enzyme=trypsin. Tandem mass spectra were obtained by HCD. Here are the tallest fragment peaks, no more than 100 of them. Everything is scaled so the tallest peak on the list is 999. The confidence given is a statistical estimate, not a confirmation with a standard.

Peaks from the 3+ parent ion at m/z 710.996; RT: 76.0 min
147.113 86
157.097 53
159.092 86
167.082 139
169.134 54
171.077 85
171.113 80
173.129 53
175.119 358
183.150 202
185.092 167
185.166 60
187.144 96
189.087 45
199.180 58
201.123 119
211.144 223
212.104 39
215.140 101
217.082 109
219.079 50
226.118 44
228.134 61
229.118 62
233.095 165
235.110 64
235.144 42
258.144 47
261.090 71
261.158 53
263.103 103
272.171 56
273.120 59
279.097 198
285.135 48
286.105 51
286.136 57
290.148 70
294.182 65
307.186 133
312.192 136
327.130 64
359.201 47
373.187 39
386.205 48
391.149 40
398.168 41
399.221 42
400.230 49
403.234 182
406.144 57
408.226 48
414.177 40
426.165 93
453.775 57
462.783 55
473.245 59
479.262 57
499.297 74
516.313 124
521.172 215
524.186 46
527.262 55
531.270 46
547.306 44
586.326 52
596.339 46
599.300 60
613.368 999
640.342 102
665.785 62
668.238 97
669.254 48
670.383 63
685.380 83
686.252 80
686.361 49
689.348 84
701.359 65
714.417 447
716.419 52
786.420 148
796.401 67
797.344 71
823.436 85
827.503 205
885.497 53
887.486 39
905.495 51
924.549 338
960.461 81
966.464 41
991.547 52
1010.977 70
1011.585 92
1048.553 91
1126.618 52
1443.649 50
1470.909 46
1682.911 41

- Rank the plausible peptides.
  1) EMYDFMSTDSPLTPIIDR - near certain, 99%

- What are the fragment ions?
  y1 175.119 | y2 290.148 | y3 403.234 | y4 516.313 | y5 613.368 | y5(2+) 307.186 | y6 714.417 | y7 827.503 | y8 924.549 | y8(2+) 462.783 | y9 1011.585 | y10 1126.618 | b2 261.090 | b5 686.252 | y2-NH3 273.120 | y3-NH3 386.205 | y4-NH3 499.297 | y5-NH3 596.339 | y8-H2O(2+) 453.775 | b3-H2O 406.144 | b4-H2O 521.172 | b5-H2O 668.238 | a2 233.095 | internal SP-CO 157.097 | internal SP-H2O 167.082 | internal ST-H2O 171.077 | internal PL-CO 183.150 | internal SP 185.092 | internal LT-CO 187.144 | internal ST 189.087 | internal ID-CO 201.123 | internal PL 211.144 | internal LT 215.140 | internal TD 217.082 | internal MS 219.079 | internal ID 229.118 | internal DF-CO 235.110 | internal DF 263.103 | internal YD 279.097 | internal PLT-H2O 294.182 | internal PLT 312.192 | internal STDS 391.149 | internal YDF 426.165

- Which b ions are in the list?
  b2 and b5.

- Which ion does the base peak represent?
  m/z 613.368: y5, the last 5 residues (PIIDR), charge 1+.